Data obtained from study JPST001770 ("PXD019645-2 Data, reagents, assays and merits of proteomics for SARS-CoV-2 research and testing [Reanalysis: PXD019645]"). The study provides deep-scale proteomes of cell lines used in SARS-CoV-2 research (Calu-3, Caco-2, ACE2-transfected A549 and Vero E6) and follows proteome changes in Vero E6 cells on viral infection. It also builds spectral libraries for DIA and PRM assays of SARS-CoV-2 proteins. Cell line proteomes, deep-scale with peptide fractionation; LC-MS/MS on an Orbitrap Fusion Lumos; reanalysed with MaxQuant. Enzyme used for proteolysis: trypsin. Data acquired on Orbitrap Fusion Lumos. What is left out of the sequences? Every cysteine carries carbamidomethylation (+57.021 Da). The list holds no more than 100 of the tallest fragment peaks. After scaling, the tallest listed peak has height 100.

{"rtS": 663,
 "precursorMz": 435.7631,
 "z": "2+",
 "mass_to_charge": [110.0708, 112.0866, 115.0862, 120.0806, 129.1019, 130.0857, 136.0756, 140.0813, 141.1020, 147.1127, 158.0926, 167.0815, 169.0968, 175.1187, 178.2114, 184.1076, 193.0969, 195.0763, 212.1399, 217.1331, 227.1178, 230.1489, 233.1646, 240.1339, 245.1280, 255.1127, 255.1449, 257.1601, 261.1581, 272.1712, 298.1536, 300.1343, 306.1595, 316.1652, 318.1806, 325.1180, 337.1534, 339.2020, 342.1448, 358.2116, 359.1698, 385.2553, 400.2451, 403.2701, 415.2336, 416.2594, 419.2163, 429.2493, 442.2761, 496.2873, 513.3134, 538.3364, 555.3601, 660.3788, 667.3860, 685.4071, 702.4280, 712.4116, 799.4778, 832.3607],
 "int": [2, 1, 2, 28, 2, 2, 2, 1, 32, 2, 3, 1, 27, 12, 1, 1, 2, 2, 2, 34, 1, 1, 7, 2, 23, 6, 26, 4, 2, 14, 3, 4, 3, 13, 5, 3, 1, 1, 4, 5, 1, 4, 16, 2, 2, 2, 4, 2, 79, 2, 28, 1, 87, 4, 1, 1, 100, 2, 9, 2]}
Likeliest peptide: APFLGIPR
How sure: 0.99
PTMs: none
Molecular formula: C42H67N11O9
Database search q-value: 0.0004
Order not shown by the fragments: none
Annotation: 175.12 [y1], 272.17 [y2], 385.26 [y3], 442.28 [y4], 555.36 [y5], 702.43 [y6], 799.48 [y7], 400.25 [y7++], 169.10 [b2], 316.17 [b3], 429.25 [b4], 158.09 [y1-NH3], 255.14 [y2-NH3], 538.34 [y5-NH3], 685.41 [y6-NH3], 298.15 [b3-H2O], 141.10 [a2], 217.13 [internal PF-CO], 233.16 [internal FL-CO], 245.13 [internal PF], 261.16 [internal FL], 318.18 [internal FLG], 358.21 [internal PFL], 415.23 [internal PFLG], 112.09 [immonium R-NH3], 120.08 [immonium F]